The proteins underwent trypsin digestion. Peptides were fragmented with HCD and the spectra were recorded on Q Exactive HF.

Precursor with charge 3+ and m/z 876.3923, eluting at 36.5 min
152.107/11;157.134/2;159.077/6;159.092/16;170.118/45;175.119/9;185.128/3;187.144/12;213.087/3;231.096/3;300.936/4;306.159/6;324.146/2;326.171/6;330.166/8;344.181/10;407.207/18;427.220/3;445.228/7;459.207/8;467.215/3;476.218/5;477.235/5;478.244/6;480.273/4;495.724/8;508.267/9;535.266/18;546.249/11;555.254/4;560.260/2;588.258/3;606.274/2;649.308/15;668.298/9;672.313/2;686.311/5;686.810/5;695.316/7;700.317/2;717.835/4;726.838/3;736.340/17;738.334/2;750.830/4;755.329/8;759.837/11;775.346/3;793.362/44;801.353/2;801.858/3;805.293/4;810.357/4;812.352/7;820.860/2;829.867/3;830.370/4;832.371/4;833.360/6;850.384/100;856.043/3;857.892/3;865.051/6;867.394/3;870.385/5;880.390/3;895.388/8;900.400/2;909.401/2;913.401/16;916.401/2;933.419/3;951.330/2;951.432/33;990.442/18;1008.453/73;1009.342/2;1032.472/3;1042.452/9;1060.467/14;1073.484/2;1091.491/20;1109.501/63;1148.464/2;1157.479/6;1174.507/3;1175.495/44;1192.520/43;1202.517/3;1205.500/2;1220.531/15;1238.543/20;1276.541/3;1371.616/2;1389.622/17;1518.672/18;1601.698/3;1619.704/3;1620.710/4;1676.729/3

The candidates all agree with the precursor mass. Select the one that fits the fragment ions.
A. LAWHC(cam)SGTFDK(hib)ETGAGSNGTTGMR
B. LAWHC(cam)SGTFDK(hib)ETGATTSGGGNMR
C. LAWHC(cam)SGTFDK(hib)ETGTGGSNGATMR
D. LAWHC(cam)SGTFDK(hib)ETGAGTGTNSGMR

Answer: C

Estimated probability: 90%
Ion assignments: 157.13 [a2] | 159.08 [internal-GT] | 159.09 [Imm-W] | 175.12 [y1] | 185.13 [b2] | 213.09 [internal-ET-H2O] | 231.10 [internal-ET] | 306.16 [y2] | 324.15 [internal-WH] | 326.17 [internal-K(hib)E-H2O] | 330.17 [internal-DK(hib)] | 344.18 [internal-K(hib)E] | 407.21 [y3] | 427.22 [internal-K(hib)ET-H2O] | 445.23 [internal-K(hib)ET] | 459.21 [internal-DK(hib)E] | 467.22 [y10-H2O++] | 476.22 [y10++] | 477.24 [internal-FDK(hib)] | 478.24 [y4] | 480.27 [a4] | 495.72 [y11-H2O++] | 508.27 [b4] | 535.27 [y5] | 546.25 [y12-H2O++] | 555.25 [y12++] | 560.26 [internal-DK(hib)ET] | 606.27 [internal-FDK(hib)E] | 649.31 [y6] | 668.30 [b5] | 686.31 [b11-H2O++] | 686.81 [b11-NH3++] | 695.32 [b11++] | 717.84 [y14-H2O++] | 726.84 [y14++] | 736.34 [y7] | 750.83 [b12-H2O++] | 755.33 [b6] | 759.84 [b12++] | 775.35 [y8-H2O] | 793.36 [y8] | 801.35 [b13-H2O++] | 801.86 [b13-H2O++ M+1] | 810.36 [b13++] | 812.35 [b7] | 829.87 [b14-H2O++] | 830.37 [b14-H2O++ M+1] | 832.37 [y9-H2O] | 833.36 [y9-NH3] | 850.38 [y9] | 857.89 [y16++] | 870.39 [prec-H2O+++] | 880.39 [b15-H2O++] | 895.39 [b8-H2O] | 909.40 [b16-NH3++] | 913.40 [b8] | 933.42 [y10-H2O] | 951.43 [y10] | 990.44 [y11-H2O] | 1008.45 [y11] | 1032.47 [a9] | 1042.45 [b9-H2O] | 1060.47 [b9] | 1091.49 [y12-H2O] | 1109.50 [y12] | 1157.48 [b10-H2O] | 1175.50 [b10] | 1220.53 [y13-H2O] | 1238.54 [y13] | 1371.62 [b11-H2O] | 1389.62 [b11] | 1518.67 [b12] | 1601.70 [b13-H2O] | 1619.70 [b13] | 1620.71 [b13 M+1] | 1676.73 [b14]